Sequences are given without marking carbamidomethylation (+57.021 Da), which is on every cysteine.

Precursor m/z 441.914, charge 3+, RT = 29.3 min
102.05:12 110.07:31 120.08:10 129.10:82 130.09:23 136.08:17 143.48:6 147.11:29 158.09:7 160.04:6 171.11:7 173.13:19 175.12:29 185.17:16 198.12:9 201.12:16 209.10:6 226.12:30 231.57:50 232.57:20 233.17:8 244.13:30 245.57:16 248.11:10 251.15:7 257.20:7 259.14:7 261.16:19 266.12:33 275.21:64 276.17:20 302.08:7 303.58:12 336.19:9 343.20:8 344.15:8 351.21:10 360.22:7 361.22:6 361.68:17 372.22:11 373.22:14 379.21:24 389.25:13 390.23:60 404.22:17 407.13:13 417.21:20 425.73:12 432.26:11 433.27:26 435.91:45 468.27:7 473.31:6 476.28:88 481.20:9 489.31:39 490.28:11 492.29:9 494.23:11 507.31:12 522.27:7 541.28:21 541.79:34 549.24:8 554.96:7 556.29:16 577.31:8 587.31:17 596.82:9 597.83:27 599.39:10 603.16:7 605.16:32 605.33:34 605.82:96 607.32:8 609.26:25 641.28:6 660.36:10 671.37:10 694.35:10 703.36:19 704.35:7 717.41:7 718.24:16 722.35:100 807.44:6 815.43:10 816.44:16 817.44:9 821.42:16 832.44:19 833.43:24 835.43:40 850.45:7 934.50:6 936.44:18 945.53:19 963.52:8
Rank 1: IGAHIDDIVN[+0.9840]KK (prob. 0.98)
Mods: deamidation on N10; Elemental formula: C58H98N16O19; Calculated mass: 1322.7194 Da; Share of listed intensity explained: 46%; Cleavages seen: 11 of 11; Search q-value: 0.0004; Protein match: Condensin complex subunit dpy-26 (dpy-26, G5EGE9); Taxon: Caenorhabditis elegans; Residues the ladder does not order: none
Labelled peaks: 110.07 is H immonium, 129.10 is y1-H2O, 130.09 is y1-NH3, 147.11 is y1, 171.11 is b2, 257.20 is y2-H2O, 266.12 is GAH internal, 275.21 is y2, 343.20 is VN[+0.9840]K internal, 344.15 is IDD internal, 351.21 is a4, 361.68 is b7++, 372.22 is y3-H2O, 379.21 is b4, 390.23 is y3, 404.22 is y11+++, 435.91 is prec-H2O+++, 481.20 is HIDD internal, 489.31 is y4, 492.29 is b5, 541.79 is y9++, 577.31 is y10++, 596.82 is y11-H2O++, 605.82 is y11++, 607.32 is b6, 694.35 is a7, 717.41 is y6, 722.35 is b7, 807.44 is a8, 832.44 is y7, 835.43 is b8, 934.50 is b9, 945.53 is y8

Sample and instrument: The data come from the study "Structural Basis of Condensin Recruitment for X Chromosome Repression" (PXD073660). Organism of origin: Caenorhabditis elegans. Conditions of this sample: treatment: BS3 cross-linking; dose: 0.5 mM BS3; extract: in-gel trypsin digest of cross-linked bands. The peptides result from digestion with trypsin. Mass spectrometer: Orbitrap Ascend.